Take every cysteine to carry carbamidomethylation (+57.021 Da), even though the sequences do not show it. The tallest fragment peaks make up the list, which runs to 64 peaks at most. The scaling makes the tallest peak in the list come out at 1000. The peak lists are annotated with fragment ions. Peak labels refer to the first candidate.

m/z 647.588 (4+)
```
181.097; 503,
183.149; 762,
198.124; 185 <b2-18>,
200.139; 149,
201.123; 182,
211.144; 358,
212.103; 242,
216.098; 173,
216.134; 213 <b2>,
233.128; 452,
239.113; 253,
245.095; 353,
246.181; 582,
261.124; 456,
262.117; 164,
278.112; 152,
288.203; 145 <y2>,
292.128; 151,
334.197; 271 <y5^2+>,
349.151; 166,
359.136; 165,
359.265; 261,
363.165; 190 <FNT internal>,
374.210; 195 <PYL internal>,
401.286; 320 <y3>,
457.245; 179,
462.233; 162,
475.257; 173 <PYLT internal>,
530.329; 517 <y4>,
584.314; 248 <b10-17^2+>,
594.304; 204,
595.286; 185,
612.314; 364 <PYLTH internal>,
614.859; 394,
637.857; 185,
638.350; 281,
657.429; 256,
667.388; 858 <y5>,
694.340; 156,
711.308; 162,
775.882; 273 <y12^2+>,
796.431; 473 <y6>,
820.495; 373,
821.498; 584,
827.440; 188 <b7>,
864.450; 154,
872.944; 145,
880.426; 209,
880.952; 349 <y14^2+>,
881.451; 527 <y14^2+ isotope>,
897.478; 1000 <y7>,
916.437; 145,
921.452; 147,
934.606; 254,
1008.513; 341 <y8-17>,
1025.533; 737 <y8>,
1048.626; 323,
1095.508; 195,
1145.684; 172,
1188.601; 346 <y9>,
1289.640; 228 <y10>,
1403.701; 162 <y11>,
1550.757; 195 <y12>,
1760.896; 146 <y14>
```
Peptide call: KSPYLTHPIFNTYQTEHELLR 0.99
Share of listed intensity explained: 45%
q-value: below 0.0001
Taxon: Glycine max
Precursor neutral mass: 2586.323 Da
Order taken from the database: K1-S2, P3-H7, P8-I9, L20-R21
Probably co-isolated: M[+15.9949]PNIYNALIVK, 2+, precursor 646.36. Ions: 245.095 (b2), 246.181 (y2), 359.136 (b3), 359.265 (y3), 657.429 (y6), 820.495 (y7)

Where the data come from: Source organism: Glycine max. The sample: material: leaf; setting: growth chamber, vermiculite; time: 28 days after planting. Digestion: trypsin. Note that the instrument was Q Exactive HF.